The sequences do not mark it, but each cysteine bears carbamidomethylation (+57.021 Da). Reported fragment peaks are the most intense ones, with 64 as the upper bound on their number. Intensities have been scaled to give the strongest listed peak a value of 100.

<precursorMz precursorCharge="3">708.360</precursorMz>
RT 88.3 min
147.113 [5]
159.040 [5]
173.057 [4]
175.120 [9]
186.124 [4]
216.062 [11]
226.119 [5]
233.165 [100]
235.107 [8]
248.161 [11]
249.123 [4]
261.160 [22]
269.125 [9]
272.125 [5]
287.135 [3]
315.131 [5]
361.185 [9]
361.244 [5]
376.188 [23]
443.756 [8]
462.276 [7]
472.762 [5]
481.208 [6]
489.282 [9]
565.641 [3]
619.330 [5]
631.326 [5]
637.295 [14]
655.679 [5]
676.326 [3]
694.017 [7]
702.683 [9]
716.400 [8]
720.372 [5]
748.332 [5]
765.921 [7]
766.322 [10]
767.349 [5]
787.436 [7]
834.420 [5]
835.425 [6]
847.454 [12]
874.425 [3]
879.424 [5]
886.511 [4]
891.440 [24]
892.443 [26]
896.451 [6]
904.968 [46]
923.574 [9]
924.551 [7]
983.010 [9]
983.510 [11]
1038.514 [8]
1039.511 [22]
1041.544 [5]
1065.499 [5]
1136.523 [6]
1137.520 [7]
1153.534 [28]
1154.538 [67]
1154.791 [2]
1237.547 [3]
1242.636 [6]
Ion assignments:
ion	m/z
y15^2+	904.968
y14^2+	847.454
y9-H2O	983.510
b2	216.062
y3	361.185
y4	489.282
precursor-NH3^3+	702.683
y1	175.120
y17^2+	983.010
y6	716.400
y8^2+	443.756
y7	787.436
y13^2+	765.921
y15-NH3^2+	896.451
internal GVD	272.125
y11^2+	631.326
b1	159.040
y17^3+	655.679
b3	315.131
y8	886.511
a3	287.135
b10	1237.547
Plausible peptides: {"[Carbamyl]-DGVDYIRPYDVANLKGER": "high"}
Modified residues: carbamylation on the N-terminus; Theoretical neutral mass: 2122.0443 Da; Cleavages seen: 12 of 17; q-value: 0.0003; From protein: Proteasome subunit beta (NEMVEDRAFT_v1g127396, A7SQB6); Residues: 197-214; Protein's organism: Nematostella vectensis

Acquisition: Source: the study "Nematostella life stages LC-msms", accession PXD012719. The sample was obtained from Nematostella vectensis. The proteins were cleaved with trypsin. The instrument was Q Exactive, and the fragmentation method was HCD.